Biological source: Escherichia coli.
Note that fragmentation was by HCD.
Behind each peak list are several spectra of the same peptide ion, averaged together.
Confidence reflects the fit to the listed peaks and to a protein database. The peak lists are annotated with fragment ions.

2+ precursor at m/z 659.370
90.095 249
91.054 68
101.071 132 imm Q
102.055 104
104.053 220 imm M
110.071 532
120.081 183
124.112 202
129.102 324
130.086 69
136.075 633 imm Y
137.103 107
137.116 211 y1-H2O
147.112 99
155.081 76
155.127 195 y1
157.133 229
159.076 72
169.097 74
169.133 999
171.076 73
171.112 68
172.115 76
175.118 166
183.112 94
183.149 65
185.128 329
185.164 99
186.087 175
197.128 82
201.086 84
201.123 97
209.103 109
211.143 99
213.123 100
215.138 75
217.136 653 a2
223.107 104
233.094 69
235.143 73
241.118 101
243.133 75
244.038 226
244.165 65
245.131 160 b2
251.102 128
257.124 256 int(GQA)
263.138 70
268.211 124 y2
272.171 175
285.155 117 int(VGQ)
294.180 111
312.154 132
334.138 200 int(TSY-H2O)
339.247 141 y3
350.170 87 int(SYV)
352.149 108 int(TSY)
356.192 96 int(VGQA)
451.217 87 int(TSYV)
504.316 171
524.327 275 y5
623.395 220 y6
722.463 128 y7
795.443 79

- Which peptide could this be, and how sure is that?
    IMTSYVVGQALK(+8.01) 99%

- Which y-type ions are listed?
  y1, y2, y3, y5, y6 and y7.

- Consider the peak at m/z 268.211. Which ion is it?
  The ion at m/z 268.211 is y2, corresponding to the last 2 residues (LK), charge 1+.